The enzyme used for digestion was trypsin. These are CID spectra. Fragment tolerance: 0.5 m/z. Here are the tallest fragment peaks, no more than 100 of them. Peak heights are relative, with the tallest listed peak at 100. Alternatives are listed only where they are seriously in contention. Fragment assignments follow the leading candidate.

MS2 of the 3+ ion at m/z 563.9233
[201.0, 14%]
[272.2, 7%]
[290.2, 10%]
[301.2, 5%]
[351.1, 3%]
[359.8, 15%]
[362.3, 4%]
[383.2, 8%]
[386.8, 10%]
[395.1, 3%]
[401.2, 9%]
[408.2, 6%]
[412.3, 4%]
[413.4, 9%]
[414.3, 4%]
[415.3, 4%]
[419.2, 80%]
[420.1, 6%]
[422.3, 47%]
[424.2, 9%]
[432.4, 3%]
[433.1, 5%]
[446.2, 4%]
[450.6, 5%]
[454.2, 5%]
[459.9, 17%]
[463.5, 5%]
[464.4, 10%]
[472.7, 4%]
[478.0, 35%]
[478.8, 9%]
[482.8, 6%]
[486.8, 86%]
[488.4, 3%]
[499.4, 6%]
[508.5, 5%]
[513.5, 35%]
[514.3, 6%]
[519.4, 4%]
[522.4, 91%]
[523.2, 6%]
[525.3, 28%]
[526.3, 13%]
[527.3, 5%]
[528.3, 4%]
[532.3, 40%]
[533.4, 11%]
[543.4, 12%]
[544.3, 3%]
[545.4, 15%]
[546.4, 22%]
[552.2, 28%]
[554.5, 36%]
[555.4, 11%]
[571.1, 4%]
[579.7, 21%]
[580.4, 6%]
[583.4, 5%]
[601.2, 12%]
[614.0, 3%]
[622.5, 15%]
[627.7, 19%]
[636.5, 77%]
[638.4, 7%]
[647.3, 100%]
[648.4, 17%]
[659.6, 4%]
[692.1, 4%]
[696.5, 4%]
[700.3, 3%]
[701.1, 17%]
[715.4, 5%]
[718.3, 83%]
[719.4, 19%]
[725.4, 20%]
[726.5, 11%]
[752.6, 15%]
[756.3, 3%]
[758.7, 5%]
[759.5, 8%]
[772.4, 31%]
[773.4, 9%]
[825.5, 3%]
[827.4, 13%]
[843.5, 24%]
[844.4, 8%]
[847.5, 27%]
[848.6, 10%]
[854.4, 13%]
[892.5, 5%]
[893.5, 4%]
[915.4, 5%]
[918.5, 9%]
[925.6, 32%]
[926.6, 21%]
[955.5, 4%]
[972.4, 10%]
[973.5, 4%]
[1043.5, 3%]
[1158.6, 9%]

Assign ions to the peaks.
290.2,y2
419.2,y3
532.3,y4
647.3,y5
718.3,y6
359.8,y6^2
847.5,y7
424.2,y7^2
918.5,y8
459.9,y8^2
446.2,b4
772.4,b7
386.8,b7^2
843.5,b8
422.3,b8^2
972.4,b9
486.8,b9^2
1043.5,b10
522.4,b10^2
1158.6,b11
579.7,b11^2
636.5,b12^2
701.1,b13^2
401.2,y3-18
700.3,y6-18
543.4,b5-18
413.4,b8-18^2
513.5,b10-18^2
420.1,y3 isotope
533.4,y4 isotope
648.4,y5 isotope
719.4,y6 isotope
773.4,b7 isotope
844.4,b8 isotope
848.6,y7 isotope
973.5,b9 isotope

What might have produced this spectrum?
KSETDPNAEADIEDR (confident, 99%)

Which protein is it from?
Phosphoglucomutase (SAMN02745229_01555, A0A1M5YL40, Butyrivibrio fibrisolvens), residues 30 to 44.

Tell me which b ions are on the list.
b4, b7, b8, b9, b10, b11, b12 and b13.